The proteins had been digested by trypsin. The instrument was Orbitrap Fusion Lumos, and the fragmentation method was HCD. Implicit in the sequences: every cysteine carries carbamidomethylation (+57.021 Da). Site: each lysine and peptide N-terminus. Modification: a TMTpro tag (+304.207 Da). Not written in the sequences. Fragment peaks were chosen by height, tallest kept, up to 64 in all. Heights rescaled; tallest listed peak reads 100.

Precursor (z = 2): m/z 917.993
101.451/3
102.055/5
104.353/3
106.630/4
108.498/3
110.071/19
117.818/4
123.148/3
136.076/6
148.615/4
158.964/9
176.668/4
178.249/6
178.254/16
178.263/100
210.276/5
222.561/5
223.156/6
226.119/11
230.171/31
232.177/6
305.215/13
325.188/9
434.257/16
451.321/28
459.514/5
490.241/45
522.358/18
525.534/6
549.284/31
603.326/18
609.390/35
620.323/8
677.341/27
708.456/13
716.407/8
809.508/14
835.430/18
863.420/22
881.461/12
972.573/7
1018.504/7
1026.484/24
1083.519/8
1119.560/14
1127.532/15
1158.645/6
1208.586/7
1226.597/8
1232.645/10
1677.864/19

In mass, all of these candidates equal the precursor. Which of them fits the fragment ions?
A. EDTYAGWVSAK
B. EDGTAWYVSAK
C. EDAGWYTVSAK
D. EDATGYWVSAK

Option C: EDAGWYTVSAK.

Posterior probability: 99%
Peak annotations: immonium E (102.055); immonium Y (136.076); tag ion (305.215); b1 (434.257); y1 (451.321); y2 (522.358); b2 (549.284); y3 (609.390); b3 (620.323); b4 (677.341); y4 (708.456); y5 (809.508); a5 (835.430); b5 (863.420); y6 (972.573); b6 (1026.484); b7 (1127.532); y7 (1158.645); b8-H2O (1208.586); b8 (1226.597)